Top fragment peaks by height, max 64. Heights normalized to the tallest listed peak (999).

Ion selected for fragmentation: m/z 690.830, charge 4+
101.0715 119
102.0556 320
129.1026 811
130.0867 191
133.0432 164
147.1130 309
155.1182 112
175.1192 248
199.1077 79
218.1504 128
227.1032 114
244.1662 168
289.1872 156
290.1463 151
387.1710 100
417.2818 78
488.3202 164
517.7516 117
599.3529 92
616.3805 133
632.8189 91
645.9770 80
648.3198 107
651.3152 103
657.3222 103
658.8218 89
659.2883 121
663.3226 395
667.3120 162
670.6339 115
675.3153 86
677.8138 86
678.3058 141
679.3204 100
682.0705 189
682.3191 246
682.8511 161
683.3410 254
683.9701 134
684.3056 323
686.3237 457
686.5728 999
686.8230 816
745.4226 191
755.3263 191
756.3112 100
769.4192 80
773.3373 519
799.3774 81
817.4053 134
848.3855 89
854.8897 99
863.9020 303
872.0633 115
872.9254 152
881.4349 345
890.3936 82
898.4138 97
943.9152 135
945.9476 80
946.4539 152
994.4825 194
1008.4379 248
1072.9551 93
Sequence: EGMRANNPEQNRLSEC[Carbamidomethyl]EEQAKAAK [good]
Modified residues: carbamidomethylation on C16
Theoretical neutral mass: 2759.2715 Da
Protein match: Staphylococcal nuclease domain-containing protein 1 (SND1, Q7KZF4)
Organism: Homo sapiens
Fragment matches:
ion	m/z
y1	147.1130
y2	218.1504
y3	289.1872
y4	417.2818
y5	488.3202
y6	616.3805
y7	745.4226
y9²⁺	517.7516
y14²⁺	817.4053
y15²⁺	881.4349
y16²⁺	945.9476
y17²⁺	994.4825
y17³⁺	663.3226
b6	659.2883
b7	773.3373
b7²⁺	387.1710
b14²⁺	799.3774
b15²⁺	863.9020
b16²⁺	943.9152
b17²⁺	1008.4379
b18²⁺	1072.9551
b22³⁺	848.3855
b23³⁺	872.0633
y1-H2O	129.1026
y1-NH3	130.0867
y6-NH3	599.3529
y15-NH3²⁺	872.9254
b7-H2O	755.3263
b7-NH3	756.3112
b15-H2O²⁺	854.8897
a1	102.0556
precursor-H2O⁴⁺	686.3237
precursor-NH3⁴⁺	686.5728
internal PE-CO	199.1077
internal PE	227.1032
imm(Q)	101.0715
imm(C(cam))	133.0432
precursor-NH3⁴⁺ 13C	686.8230
y16²⁺ 13C	946.4539

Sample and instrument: Material from Homo sapiens was analysed. Conditions of this sample: strain: K562; material: cytoplasmic fraction; extract: total protein; method: nanoLC-MS/MS Q Exactive Plus, data-dependent. The protease used was trypsin. Fragmentation technique: HCD.